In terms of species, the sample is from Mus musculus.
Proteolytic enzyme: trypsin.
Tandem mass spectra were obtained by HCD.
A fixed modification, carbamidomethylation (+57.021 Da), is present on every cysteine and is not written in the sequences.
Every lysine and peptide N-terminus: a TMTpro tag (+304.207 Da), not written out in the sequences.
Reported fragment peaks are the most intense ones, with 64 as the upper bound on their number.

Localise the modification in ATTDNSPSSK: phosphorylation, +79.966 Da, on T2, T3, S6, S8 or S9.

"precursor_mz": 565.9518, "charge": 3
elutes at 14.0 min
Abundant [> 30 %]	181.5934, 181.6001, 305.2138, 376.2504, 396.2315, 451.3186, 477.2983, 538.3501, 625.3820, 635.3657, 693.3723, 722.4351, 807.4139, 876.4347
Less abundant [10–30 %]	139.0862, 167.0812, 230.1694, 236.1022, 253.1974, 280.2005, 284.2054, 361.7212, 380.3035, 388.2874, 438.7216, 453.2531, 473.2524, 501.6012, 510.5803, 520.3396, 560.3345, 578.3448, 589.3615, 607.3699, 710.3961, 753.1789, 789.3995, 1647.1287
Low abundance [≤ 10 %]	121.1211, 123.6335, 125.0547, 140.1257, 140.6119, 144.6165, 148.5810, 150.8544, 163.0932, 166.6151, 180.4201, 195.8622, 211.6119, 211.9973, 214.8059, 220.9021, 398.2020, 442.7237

So it is S6: ATTDNS[+79.9663]PSSK. Placement on S6 fits y4^2 at 361.7212, y3 at 625.3820 and y4 at 722.4351; placement on S8 does not. Ion(s) b3 at 578.3448, b4 at 693.3723 and b5 at 807.4139: match for S6, no match for T3. The site that agrees with y2 at 538.3501, y3 at 625.3820 and y4 at 722.4351 is S6 and not S9.

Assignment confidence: 99%
Peaks accounted for: cleaved tag 305.2138; y4^2 361.7212; b1 376.2504; y5-98^2 396.2315; y1 451.3186; y6-98^2 453.2531; b2 477.2983; y2-18 520.3396; y2 538.3501; b3-18 560.3345; b3 578.3448; y3-18 607.3699; y3 625.3820; b4 693.3723; y4 722.4351; b5-18 789.3995; b5 807.4139; b6-98 876.4347